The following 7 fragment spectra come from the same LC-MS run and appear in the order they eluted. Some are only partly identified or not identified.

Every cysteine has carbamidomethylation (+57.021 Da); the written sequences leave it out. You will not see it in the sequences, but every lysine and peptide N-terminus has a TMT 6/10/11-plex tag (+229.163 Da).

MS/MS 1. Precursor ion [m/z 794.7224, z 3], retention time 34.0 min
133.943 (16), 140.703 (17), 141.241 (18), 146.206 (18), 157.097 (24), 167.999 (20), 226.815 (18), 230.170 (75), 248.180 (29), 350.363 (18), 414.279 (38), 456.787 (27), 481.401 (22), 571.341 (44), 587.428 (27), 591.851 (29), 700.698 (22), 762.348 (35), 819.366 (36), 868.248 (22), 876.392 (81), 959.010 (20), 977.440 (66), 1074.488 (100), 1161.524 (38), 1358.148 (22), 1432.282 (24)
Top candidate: KQS(+79.97)AGPNSPTGGGGGGGSGGTR
P(correct): 0.60
Not ruled out: KQSAGPNS(+79.97)PTGGGGGGGSGGTR, 0.30
These differ only in where the modification sits.
From protein: Zinc finger SWIM domain-containing protein 8 (ZSWIM8, A7E2V4)
Interpreted peaks (first sequence): whole tag = 230.170; b5-H3PO4++ = 456.787; b1+ = 587.428; y10+ = 762.348; y11+ = 819.366; y12+ = 876.392; y13+ = 977.440; y14+ = 1074.488; y15+ = 1161.524

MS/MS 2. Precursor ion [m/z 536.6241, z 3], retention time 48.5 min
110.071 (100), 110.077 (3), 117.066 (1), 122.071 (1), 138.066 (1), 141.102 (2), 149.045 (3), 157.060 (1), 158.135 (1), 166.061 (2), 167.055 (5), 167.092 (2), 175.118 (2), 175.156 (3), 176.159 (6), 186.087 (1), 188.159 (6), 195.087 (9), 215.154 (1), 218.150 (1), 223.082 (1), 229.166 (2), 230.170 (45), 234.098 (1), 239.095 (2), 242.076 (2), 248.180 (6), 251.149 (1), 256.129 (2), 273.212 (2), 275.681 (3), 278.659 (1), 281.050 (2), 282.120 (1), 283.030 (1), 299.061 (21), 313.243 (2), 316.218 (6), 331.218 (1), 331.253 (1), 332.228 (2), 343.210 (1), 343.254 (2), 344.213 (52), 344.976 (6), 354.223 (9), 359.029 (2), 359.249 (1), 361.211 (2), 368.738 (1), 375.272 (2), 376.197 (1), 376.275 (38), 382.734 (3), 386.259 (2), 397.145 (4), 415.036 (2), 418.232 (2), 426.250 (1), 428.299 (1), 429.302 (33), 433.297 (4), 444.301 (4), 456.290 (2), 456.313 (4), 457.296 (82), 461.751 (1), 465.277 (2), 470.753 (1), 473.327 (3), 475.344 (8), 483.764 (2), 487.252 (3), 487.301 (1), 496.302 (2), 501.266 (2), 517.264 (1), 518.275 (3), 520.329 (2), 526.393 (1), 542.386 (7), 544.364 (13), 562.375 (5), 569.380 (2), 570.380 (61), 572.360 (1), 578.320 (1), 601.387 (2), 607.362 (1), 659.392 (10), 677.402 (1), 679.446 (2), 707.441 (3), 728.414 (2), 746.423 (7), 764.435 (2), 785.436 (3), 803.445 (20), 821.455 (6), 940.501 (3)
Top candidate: NIIHGS(+79.97)DSVK
P(correct): 0.60
Not ruled out: NIIHGSDS(+79.97)VK, 0.35
These differ only in where the modification sits.
Interpreted peaks (first sequence): immonium H = 110.071; int(HG-CO) = 167.092; int(HG) = 195.087; whole tag = 230.170; int(IH) = 251.149; int(S(+79.97)D) = 283.030; a1+ = 316.218; b1+ = 344.213; b4++ = 354.223; y1-NH3+ = 359.249; y1+ = 376.275; b5++ = 382.734; a2+ = 429.302; b2+ = 457.296; y7-H3PO4++ = 470.753; y2+ = 475.344; b8-H3PO4++ = 518.275; a3+ = 542.386; y3-H2O+ = 544.364; y3+ = 562.375; b3+ = 570.380; y4-H2O+ = 659.392; y4+ = 677.402; a4+ = 679.446; b4+ = 707.441; y5-H3PO4+ = 746.423; y6-H3PO4+ = 803.445; y7-H3PO4+ = 940.501

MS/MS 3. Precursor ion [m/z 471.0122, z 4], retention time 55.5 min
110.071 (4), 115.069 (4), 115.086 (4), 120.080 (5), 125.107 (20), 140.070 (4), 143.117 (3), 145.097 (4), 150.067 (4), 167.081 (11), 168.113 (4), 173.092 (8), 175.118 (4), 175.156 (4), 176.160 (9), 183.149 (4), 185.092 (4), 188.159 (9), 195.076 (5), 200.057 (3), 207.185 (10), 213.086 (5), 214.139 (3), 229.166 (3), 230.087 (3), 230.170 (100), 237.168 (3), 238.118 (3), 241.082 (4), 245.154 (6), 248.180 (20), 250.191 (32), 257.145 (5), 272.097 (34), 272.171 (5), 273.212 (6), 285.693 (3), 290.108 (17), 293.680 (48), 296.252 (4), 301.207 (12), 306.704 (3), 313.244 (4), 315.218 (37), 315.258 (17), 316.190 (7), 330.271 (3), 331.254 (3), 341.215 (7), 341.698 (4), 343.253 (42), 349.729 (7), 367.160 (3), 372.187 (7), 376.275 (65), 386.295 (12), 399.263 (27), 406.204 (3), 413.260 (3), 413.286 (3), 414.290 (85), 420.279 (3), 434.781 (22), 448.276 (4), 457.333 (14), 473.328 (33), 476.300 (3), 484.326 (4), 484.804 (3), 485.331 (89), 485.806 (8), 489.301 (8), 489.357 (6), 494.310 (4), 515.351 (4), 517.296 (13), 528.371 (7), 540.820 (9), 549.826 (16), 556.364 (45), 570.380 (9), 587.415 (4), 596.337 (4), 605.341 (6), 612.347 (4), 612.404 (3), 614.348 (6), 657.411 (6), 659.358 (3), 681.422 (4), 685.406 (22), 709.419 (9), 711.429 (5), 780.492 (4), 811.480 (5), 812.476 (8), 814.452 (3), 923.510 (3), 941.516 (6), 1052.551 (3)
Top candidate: LAAAEETAVS(+79.97)PRK
P(correct): 0.99
Elemental formula: C73[13C]8H140N19[15N]2O27P | Monoisotopic mass: 1880.0174 Da | From protein: Protein PAXX (PAXX, Q9BUH6) | Residues whose order the peaks leave open: T7-S10, P11-R12
Interpreted peaks: int(TA-CO) = 145.097; int(TA) = 173.092; whole tag = 230.170; y3-NH3++ = 306.704; y3++ = 315.218; a1+ = 315.258; b1+ = 343.253; y4-H3PO4++ = 349.729; y1+ = 376.275; a2+ = 386.295; y5-H3PO4++ = 399.263; b2+ = 414.290; y6-H3PO4++ = 434.781; a3+ = 457.333; b3+ = 485.331; y2-NH3+ = 515.351; a4+ = 528.371; y8-H3PO4++ = 549.826; b4+ = 556.364; y3-NH3+ = 612.404; y9-H3PO4++ = 614.348; a5+ = 657.411; b5+ = 685.406; b6+ = 814.452

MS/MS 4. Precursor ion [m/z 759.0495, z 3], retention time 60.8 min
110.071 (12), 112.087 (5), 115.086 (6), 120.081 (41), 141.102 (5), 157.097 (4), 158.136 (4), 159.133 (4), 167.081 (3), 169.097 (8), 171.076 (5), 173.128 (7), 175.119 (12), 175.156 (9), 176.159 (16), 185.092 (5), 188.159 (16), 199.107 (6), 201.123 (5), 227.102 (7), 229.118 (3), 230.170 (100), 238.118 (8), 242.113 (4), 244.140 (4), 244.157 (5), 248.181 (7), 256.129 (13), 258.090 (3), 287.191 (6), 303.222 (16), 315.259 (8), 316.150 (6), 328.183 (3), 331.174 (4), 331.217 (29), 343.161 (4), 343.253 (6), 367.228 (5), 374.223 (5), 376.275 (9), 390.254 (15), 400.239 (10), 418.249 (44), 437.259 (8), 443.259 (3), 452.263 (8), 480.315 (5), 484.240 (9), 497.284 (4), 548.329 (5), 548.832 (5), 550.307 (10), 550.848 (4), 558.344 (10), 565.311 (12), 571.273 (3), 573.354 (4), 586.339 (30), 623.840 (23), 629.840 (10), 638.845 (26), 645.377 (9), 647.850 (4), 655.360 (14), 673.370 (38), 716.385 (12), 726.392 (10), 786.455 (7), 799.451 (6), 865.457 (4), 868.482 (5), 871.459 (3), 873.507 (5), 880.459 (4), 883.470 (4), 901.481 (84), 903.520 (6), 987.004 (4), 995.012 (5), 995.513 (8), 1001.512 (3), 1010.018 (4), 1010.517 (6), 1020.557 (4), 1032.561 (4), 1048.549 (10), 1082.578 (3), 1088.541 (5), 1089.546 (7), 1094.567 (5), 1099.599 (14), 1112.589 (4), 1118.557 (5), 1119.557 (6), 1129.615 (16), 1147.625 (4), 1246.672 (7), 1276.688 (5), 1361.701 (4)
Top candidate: TSPASLDFPESQKSS(+79.97)R
P(correct): 0.75
Not ruled out: TSPASLDFPESQKS(+79.97)SR, 0.15; TSPASLDFPES(+79.97)QKSSR, 0.05
These differ only in where the modification sits.
From protein: Chromosome alignment-maintaining phosphoprotein 1 (CHAMP1, Q96JM3)
Interpreted peaks (first sequence): immonium R-NH3 = 112.087; immonium F = 120.081; int(PA-CO) = 141.102; int(SP-CO) = 157.097; int(SP-H2O) = 167.081; int(PA) = 169.097; int(SL-CO) = 173.128; y1+ = 175.119; int(SP) = 185.092; int(PE-CO) = 199.107; int(SL) = 201.123; int(PE) = 227.102; int(LD) = 229.118; whole tag = 230.170; int(SPA-H2O) = 238.118; y2-H3PO4+ = 244.140; int(SPA) = 256.129; a1+ = 303.222; int(SLD) = 316.150; y3-H3PO4+ = 331.174; b1+ = 331.217; int(SPAS) = 343.161; a2+ = 390.254; b2-H2O+ = 400.239; b2+ = 418.249; y6-H3PO4++ = 452.263; int(PASLD) = 484.240; a4+ = 558.344; y8-H3PO4++ = 565.311; int(SQK) = 573.354; b4+ = 586.339; y9-H3PO4++ = 638.845; a5+ = 645.377; b5-H2O+ = 655.360; b5+ = 673.370; parent-H3PO4+++ = 726.392; b6+ = 786.455; int(PESQK) = 799.451; y14-H3PO4++ = 880.459; b7-H2O+ = 883.470; b7+ = 901.481; y6-H3PO4+ = 903.520; a8+ = 1020.557; y7-H3PO4+ = 1032.561; b8+ = 1048.549; y8-H3PO4+ = 1129.615; y9-H3PO4+ = 1276.688

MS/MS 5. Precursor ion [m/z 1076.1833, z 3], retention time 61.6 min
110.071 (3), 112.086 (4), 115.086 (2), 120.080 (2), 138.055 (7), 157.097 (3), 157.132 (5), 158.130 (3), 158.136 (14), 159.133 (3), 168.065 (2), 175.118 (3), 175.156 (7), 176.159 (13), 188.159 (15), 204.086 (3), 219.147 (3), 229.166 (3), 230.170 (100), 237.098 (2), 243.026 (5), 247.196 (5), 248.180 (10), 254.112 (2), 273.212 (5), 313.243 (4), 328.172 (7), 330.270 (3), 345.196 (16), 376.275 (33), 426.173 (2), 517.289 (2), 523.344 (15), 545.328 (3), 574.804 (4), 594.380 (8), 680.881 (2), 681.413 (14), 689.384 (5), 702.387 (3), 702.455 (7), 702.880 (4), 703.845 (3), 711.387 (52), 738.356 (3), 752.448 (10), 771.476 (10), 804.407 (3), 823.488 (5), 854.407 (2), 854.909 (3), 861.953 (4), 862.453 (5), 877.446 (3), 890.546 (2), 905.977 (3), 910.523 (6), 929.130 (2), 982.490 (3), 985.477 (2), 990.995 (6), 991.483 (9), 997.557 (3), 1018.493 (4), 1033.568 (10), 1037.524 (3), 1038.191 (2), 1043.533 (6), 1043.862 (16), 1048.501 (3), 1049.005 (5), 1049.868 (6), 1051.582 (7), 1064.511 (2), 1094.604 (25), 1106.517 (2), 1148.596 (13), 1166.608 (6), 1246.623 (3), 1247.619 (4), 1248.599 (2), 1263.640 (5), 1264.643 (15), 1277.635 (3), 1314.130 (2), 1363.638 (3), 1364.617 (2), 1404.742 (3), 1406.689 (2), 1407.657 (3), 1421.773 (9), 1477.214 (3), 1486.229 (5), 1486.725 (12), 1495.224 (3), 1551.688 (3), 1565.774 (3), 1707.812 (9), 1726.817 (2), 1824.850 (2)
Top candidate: DKS(+79.97)FDDEESVDGNRPSSAASAFK
P(correct): 0.99
Elemental formula: C126[13C]12H216N32[15N]3O51P | Monoisotopic mass: 3225.5436 Da | From protein: CLIP-associating protein 2 (CLASP2, O75122) | Residues whose order the peaks leave open: S3-D5, S9-D11, G12-R14
Interpreted peaks: immonium R-NH3 = 112.086; immonium F = 120.080; whole tag = 230.170; int(GNR) = 328.172; b1+ = 345.196; y1+ = 376.275; b5-H3PO4++ = 517.289; y2+ = 523.344; b6-H3PO4++ = 574.804; y3+ = 594.380; y4+ = 681.413; y12-H2O++ = 702.387; b2+ = 702.455; y12-NH3++ = 702.880; b8-H3PO4++ = 703.845; y12++ = 711.387; y5+ = 752.448; b3-H3PO4+ = 771.476; y6+ = 823.488; b11-H3PO4++ = 854.407; b11-H3PO4++ isotope = 854.909; y15++ = 861.953; y15++ isotope = 862.453; y7+ = 910.523; y17-NH3++ = 982.490; y17++ = 990.995; y8+ = 997.557; b5-H3PO4+ = 1033.568; parent-H3PO4+++ = 1043.533; parent-H3PO4+++ isotope = 1043.862; y18++ = 1048.501; y18++ isotope = 1049.005; y9+ = 1094.604; b6-H3PO4+ = 1148.596; b7-H3PO4+ = 1277.635; y12-NH3+ = 1404.742; b8-H3PO4+ = 1406.689; y12+ = 1421.773; b11-H3PO4+ = 1707.812

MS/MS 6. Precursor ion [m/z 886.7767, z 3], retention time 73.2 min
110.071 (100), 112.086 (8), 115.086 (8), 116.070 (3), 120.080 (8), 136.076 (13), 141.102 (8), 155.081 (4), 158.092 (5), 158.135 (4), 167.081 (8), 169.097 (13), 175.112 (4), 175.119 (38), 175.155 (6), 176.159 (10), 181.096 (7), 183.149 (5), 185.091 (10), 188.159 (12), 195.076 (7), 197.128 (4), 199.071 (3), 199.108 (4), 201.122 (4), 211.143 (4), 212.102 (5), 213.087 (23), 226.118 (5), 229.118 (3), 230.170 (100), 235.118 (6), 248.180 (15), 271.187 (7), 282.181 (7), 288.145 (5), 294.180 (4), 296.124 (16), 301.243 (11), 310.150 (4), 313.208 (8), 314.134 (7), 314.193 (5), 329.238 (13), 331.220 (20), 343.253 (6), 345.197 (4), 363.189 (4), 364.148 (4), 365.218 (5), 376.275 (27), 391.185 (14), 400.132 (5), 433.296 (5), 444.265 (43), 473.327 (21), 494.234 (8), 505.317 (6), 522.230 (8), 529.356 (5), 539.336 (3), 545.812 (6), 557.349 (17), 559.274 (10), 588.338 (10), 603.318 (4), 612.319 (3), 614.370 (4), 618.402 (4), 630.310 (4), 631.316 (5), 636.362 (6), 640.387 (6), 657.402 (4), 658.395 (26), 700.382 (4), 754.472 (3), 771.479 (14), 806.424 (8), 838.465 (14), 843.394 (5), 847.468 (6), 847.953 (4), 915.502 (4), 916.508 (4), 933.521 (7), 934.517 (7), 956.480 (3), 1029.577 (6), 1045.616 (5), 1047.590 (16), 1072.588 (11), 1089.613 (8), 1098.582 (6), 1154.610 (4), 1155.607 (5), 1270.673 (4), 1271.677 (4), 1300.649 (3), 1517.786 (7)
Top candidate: VDLTLDPDTAHPALM(+15.99)LS(+79.97)PDRR
P(correct): 0.90
Not ruled out: VDLTLDPDT(+79.97)AHPALM(+15.99)LSPDRR, 0.05
These differ only in where the modification sits.
Elemental formula: C108[13C]4H186N30[15N]O39PS | Monoisotopic mass: 2657.3087 Da | From protein: E3 ubiquitin-protein ligase TRIM41 (TRIM41, Q8WV44) | Residues whose order the peaks leave open: D6-D8, T9-A10, H11-D19
Interpreted peaks (first sequence): immonium H = 110.071; immonium R-NH3 = 112.086; y1-NH3+ = 158.092; y1+ = 175.119; whole tag = 230.170; int(PAL) = 282.181; int(PDT-H2O) = 296.124; a1+ = 301.243; int(TAH) = 310.150; y2-H2O+ = 313.208; int(PDT) = 314.134; y2-NH3+ = 314.193; b1+ = 329.238; y2+ = 331.220; b2+ = 444.265; int(PDTAH) = 522.230; a3+ = 529.356; b3-H2O+ = 539.336; b3+ = 557.349; y5-H3PO4+ = 612.319; b4-H2O+ = 640.387; b4+ = 658.395; b5+ = 771.479; b8+ = 1098.582; b10+ = 1270.673; b10+ isotope = 1271.677

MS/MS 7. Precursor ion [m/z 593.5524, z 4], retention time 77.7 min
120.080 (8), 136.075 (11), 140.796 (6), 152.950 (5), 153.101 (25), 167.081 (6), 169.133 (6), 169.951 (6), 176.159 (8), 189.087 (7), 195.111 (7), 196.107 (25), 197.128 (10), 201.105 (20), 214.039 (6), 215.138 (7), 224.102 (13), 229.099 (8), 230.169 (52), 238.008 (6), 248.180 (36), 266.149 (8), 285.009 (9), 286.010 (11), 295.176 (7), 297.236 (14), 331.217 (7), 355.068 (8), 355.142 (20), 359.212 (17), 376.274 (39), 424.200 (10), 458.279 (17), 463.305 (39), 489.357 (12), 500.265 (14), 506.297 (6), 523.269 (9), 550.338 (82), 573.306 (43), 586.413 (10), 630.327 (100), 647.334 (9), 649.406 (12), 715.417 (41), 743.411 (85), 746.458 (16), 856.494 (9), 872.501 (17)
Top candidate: EVDGLLTSEPMGS(+79.97)PVSSK
P(correct): 0.80
Not ruled out: EVDGLLTS(+79.97)EPMGSPVSSK, 0.10; EVDGLLT(+79.97)SEPMGSPVSSK, 0.05
These differ only in where the modification sits.
From protein: Ataxin-2-like protein (ATXN2L, Q8WWM7)
Interpreted peaks (first sequence): int(PV-CO) = 169.133; int(TS) = 189.087; int(PV) = 197.128; int(PM-CO) = 201.105; int(LT) = 215.138; int(PM) = 229.099; whole tag = 230.169; a1+ = 331.217; b1+ = 359.212; y1+ = 376.274; b2+ = 458.279; y2+ = 463.305; y3+ = 550.338; b3+ = 573.306; b4+ = 630.327; y4+ = 649.406; a5+ = 715.417; b5+ = 743.411; y5+ = 746.458; b6+ = 856.494; y7-H3PO4+ = 872.501

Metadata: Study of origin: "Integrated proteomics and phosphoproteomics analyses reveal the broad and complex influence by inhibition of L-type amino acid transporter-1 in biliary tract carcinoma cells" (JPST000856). The sample was sourced from Homo sapiens. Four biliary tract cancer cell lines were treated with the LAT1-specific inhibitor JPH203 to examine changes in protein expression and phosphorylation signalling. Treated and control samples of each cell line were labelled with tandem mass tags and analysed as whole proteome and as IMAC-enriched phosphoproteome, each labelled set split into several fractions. Conditions of this sample: strain: KKU-100; material: biliary tract cancer cells; extract: IMAC phosphopeptide enrichment. Enzymatic digestion was performed using trypsin. The experiment used Q Exactive as its mass spectrometer.